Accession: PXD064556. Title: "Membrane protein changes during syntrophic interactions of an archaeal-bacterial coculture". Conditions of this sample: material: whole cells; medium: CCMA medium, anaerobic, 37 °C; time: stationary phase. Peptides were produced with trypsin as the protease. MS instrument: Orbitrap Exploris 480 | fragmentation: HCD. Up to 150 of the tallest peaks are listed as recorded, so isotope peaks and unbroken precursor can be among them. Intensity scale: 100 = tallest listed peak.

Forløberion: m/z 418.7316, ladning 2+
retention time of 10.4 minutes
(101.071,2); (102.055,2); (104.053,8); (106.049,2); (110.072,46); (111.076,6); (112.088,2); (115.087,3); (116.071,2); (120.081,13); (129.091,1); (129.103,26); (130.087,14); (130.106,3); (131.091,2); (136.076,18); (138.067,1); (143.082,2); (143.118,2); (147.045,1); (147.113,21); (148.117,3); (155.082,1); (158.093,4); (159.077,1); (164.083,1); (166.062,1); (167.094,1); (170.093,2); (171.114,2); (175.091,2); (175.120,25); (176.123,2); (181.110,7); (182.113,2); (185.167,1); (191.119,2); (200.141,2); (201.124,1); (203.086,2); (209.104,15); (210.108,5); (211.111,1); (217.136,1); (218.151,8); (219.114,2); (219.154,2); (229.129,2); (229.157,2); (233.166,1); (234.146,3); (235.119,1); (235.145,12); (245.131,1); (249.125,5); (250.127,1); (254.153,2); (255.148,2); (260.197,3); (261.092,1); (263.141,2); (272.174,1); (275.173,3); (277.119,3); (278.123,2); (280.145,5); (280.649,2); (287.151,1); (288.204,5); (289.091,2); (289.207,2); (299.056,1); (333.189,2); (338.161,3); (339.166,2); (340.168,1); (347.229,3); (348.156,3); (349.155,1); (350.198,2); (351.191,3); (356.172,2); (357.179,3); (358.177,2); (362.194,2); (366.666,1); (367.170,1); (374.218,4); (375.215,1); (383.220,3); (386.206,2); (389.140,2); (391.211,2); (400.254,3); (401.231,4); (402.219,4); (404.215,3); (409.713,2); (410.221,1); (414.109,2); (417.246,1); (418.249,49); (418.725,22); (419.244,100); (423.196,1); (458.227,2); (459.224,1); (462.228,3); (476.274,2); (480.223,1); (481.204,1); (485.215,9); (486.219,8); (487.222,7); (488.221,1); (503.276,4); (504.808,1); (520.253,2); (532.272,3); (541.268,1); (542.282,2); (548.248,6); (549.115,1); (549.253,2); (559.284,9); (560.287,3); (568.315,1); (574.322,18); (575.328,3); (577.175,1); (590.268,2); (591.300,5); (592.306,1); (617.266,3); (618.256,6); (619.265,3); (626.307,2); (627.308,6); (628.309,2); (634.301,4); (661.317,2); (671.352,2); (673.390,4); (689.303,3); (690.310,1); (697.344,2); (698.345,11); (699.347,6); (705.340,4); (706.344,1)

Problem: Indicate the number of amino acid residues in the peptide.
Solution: The peptide has 8 residues.

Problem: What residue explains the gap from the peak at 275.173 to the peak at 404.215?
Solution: The residue matching the gap of 129.042 is glutamate (E), residue mass 129.043.

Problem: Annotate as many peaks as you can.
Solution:
y1-H2O: 129.103
y1: 147.113
y6: 574.322
imm. Y: 136.076
y1-NH3: 130.087
a2: 235.145
y2: 218.151
y7: 673.390
y4: 404.215
y1-H2O 13C: 130.106
y3: 275.173
y6 13C: 575.328
int AVEG: 357.179
y1 13C: 148.117
imm. E: 102.055
y1-NH3 13C: 131.091
y2 13C: 219.154
y4-H2O: 386.206
y2-H2O: 200.141
b2: 263.141
b2-H2O: 245.131
y2-NH3: 201.124
prec-NH3²⁺: 410.221

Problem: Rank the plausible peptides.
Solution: {"YVAVEGAK": "secure"}

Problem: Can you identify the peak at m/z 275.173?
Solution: At m/z 275.173 the ion is y3, which denotes the last 3 residues (GAK), charge 1+.

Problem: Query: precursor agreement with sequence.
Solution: Referenced to the computed m/z of 418.7293, the error is +5.6 ppm.